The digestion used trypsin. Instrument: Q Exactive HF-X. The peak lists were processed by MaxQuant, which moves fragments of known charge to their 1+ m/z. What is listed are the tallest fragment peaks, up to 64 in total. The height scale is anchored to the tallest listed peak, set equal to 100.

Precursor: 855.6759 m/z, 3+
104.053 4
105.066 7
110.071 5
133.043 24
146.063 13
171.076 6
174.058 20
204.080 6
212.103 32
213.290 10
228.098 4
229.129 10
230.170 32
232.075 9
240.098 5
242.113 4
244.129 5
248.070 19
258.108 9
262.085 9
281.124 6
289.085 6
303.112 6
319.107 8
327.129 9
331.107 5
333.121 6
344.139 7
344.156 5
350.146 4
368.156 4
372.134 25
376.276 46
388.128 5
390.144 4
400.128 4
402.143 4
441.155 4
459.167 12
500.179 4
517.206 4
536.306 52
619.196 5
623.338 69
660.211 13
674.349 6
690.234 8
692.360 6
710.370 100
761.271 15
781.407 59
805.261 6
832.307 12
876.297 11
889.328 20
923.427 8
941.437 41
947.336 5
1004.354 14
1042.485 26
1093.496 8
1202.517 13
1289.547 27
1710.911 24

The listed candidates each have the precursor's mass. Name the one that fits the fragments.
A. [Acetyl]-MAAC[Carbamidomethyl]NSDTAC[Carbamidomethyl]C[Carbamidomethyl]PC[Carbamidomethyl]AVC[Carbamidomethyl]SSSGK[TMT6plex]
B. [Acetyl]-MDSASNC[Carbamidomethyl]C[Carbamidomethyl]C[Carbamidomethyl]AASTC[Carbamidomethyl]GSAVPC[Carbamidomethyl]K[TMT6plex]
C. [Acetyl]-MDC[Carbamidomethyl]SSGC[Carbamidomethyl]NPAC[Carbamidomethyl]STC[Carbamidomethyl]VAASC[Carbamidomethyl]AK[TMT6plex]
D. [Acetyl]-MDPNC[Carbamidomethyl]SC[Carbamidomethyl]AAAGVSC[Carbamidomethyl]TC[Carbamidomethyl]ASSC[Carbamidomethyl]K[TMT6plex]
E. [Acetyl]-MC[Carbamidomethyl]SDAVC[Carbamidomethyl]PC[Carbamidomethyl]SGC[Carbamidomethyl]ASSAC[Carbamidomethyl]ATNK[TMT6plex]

Best fit: D
For the b and y ions, the match counts are 2 for A, 4 for B, 3 for C, 13 for D and 2 for E.

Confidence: 0.99
Annotation: 376.276 is y1, 536.306 is y2, 623.338 is y3, 710.370 is y4, 781.407 is y5, 941.437 is y6, 1042.485 is y7, 1202.517 is y8, 1289.547 is y9, 174.058 is b1, 289.085 is b2, 500.179 is b4, 660.211 is b5, 692.360 is y4-H2O, 923.427 is y6-H2O, 146.063 is a1, 204.080 is internal C[Carbamidomethyl]A-CO, 212.103 is internal PN, 232.075 is internal C[Carbamidomethyl]A, 244.129 is internal GVS, 248.070 is internal C[Carbamidomethyl]S, 262.085 is internal C[Carbamidomethyl]T, 303.112 is internal C[Carbamidomethyl]AA, 319.107 is internal SC[Carbamidomethyl]A, 327.129 is internal DPN, 333.121 is internal TC[Carbamidomethyl]A, 372.134 is internal PNC[Carbamidomethyl], 390.144 is internal SC[Carbamidomethyl]AA, 459.167 is internal PNC[Carbamidomethyl]S, 619.196 is internal PNC[Carbamidomethyl]SC[Carbamidomethyl], 690.234 is internal PNC[Carbamidomethyl]SC[Carbamidomethyl]A, 104.053 is M immonium, 133.043 is C(cam) immonium, 230.170 is tag ion